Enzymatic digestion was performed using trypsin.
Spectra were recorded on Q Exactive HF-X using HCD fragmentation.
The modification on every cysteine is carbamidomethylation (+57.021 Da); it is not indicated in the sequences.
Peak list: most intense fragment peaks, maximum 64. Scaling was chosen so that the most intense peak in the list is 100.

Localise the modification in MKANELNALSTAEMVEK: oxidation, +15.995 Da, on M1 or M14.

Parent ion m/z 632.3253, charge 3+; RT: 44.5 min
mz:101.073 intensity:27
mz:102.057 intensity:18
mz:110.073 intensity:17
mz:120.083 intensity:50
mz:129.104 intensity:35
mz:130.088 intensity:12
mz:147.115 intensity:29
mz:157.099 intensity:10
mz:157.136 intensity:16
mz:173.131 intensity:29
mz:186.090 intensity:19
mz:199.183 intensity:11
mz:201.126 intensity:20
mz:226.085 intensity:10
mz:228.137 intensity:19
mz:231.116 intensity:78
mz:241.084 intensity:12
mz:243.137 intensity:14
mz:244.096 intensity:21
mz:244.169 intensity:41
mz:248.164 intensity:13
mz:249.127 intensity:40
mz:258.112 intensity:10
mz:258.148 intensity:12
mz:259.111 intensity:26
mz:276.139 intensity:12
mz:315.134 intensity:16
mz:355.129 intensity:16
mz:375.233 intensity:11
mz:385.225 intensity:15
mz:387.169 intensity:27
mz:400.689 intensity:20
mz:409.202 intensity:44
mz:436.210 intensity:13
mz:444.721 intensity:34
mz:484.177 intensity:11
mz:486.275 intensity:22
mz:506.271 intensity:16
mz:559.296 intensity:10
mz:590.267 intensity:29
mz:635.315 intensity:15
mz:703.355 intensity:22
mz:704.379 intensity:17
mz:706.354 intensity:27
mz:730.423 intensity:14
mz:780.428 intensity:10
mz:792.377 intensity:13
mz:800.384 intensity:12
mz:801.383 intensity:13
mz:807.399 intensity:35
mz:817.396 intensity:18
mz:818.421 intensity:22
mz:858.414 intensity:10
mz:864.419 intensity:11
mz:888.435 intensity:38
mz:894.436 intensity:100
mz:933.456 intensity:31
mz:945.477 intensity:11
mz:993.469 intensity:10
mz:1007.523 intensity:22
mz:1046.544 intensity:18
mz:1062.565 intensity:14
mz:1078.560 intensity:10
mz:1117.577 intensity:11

The site turns out to be M1: M[+15.9949]KANELNALSTAEMVEK. The observation of b4^2 at 231.116, b7^2 at 409.202 and y8 at 894.436 is consistent with M1 and inconsistent with M14.

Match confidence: strong
Peaks accounted for: 102.057 Imm-E, 129.104 y1-H2O, 130.088 y1-NH3, 147.115 y1, 173.131 int LS-CO, 186.090 int AN, 201.126 int LS, 226.085 int NE-H2O, 228.137 int LN, 231.116 b4^2, 243.137 int EL, 244.096 int NE, 258.148 y2-H2O, 259.111 b2-NH3, 276.139 b2, 315.134 int ANE, 375.233 y3, 400.689 b7-NH3^2, 409.202 b7^2, 436.210 b8-NH3^2, 444.721 b8^2, 506.271 y4, 590.267 b5, 635.315 y5, 703.355 b6, 706.354 y6, 807.399 y7, 817.396 b7, 888.435 b8, 894.436 y8, 1007.523 y9, 1078.560 y10